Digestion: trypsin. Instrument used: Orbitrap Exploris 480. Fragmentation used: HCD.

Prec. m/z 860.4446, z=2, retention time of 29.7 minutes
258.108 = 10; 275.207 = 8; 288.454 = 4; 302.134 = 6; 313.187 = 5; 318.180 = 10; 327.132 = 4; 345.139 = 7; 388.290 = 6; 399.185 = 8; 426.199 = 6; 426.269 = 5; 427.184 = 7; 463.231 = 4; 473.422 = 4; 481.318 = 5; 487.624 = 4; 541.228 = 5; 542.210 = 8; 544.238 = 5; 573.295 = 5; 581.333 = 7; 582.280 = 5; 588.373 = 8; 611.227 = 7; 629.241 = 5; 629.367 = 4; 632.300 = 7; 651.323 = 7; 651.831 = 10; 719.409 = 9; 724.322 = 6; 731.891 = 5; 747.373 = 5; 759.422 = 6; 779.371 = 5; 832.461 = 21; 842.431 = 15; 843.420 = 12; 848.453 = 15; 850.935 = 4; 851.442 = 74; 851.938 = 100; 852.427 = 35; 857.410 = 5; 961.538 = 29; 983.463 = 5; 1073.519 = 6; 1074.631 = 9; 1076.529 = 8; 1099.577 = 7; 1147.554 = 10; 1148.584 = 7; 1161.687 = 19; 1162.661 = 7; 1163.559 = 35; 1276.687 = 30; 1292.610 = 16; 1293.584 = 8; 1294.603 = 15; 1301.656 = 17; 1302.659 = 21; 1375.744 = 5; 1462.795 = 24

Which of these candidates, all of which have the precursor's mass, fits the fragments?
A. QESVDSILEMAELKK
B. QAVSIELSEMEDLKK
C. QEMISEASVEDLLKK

Pick A, QESVDSILEMAELKK. b and y ions with a match: 14 for A, 2 for B and 5 for C.

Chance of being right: 99%
Fragment ions: 258.108: b2; 275.207: y2; 302.134: internal SVD; 327.132: b3-H2O; 345.139: b3; 388.290: y3; 426.199: b4-H2O; 427.184: b4-NH3; 541.228: b5-H2O; 542.210: b5-NH3; 581.333: y10^2; 588.373: y5; 629.241: b6-NH3; 719.409: y6; 731.891: y13^2; 848.453: y7; 851.442: prec-H2O^2; 851.938: prec-NH3^2; 961.538: y8; 983.463: b9-H2O; 1074.631: y9; 1276.687: y11; 1375.744: y12; 1462.795: y13